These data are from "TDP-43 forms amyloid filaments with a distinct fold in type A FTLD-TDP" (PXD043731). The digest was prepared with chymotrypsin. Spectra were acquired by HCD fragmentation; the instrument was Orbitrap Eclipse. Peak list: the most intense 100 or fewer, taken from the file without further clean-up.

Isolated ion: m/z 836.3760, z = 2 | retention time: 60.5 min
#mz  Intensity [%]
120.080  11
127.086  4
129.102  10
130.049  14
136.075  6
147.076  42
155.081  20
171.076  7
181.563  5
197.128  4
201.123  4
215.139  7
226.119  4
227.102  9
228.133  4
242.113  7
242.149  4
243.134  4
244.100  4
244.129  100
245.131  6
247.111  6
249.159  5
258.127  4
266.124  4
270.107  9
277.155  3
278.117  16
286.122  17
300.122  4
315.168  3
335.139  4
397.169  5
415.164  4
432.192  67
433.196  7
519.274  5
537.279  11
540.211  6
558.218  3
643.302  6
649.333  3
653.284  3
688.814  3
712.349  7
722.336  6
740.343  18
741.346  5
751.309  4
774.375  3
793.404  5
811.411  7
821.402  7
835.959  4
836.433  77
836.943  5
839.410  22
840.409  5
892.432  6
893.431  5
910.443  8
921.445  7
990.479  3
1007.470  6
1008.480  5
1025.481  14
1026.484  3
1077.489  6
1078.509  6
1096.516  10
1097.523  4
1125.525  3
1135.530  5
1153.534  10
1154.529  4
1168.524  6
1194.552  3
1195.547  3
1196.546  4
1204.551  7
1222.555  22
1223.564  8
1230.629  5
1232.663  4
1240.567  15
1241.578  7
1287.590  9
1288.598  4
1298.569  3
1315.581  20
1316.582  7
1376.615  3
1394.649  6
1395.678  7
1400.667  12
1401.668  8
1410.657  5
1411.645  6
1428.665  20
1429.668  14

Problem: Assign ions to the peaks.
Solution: y1-NH3 at 130.049 | y1 at 147.076 | a2 at 215.139 | internal-GSP at 242.113 | b2 at 243.134 | y2 at 278.117 | internal-PGM at 286.122 | y3 at 335.139 | internal-C(+57.02)HV at 397.169 | y4-NH3 at 415.164 | y4 at 432.192 | y4 iso1 at 433.196 | b14-H2O++ at 688.814 | a6 at 712.349 | b6-H2O at 722.336 | b6 at 740.343 | b6 iso1 at 741.346 | a7 at 811.411 | b7-H2O at 821.402 | b7 at 839.410 | b7 iso1 at 840.409 | b8-H2O at 892.432 | b8-H2O iso1 at 893.431 | b8 at 910.443 | b9-H2O at 1007.470 | b9-H2O iso1 at 1008.480 | b9 at 1025.481 | b9 iso1 at 1026.484 | b10-H2O at 1078.509 | b10 at 1096.516 | b10 iso1 at 1097.523 | b11-H2O at 1135.530 | b11 at 1153.534 | b11 iso1 at 1154.529 | b12-H2O at 1222.555 | b12-H2O iso1 at 1223.564 | b12 at 1240.567 | b12 iso1 at 1241.578 | b14-H2O at 1376.615 | b14 at 1394.649

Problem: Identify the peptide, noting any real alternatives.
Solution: ELSLC(+57.02)HVADAGSPGMQ
How sure: 99%

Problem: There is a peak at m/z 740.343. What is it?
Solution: m/z 740.343 corresponds to b6, i.e. the first 6 residues (ELSLCH), charge 1+.

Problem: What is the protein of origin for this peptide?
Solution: Kinesin-like protein KIF1A (KIF1A, Q12756), residues 1326 to 1341.

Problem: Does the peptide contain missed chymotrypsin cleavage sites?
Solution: The chain stayed uncut after L2 and L4, which makes 2.

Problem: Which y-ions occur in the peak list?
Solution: y1, y2, y3 and y4.